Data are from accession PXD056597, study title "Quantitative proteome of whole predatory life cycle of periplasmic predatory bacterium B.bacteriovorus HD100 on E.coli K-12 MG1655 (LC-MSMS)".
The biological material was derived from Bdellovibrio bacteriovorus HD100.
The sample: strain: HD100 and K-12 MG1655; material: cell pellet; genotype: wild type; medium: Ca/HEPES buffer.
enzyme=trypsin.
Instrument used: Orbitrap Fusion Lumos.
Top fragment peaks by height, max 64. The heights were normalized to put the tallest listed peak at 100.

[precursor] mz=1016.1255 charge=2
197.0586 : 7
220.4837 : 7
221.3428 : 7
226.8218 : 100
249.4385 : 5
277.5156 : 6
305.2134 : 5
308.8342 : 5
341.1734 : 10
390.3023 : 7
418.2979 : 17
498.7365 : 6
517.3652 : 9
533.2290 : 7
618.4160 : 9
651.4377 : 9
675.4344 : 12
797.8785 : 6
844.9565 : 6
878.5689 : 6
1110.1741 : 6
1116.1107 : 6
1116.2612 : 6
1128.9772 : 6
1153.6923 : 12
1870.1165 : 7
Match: [TMTpro]-IVTGPQGPVLNLSK[TMTpro] [highly likely]
Elemental formula: C80[13C]14H161N19[15N]4O25
Monoisotopic mass: 2030.2385 Da
Bonds covered: 6 of 13
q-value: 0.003
Species: Bdellovibrio bacteriovorus
Neutral mass: 2030.236 Da
Order not shown by the fragments: P5-V9, L10-N11, L12-K14
Annotated peaks: 418.2979 (b1+), 675.4344 (b4+), 1153.6923 (b9+), 651.4377 (y3+), 618.4160 (b3+), 517.3652 (b2+), 390.3023 (a1+), 878.5689 (y5+), 305.2134 (intact tag)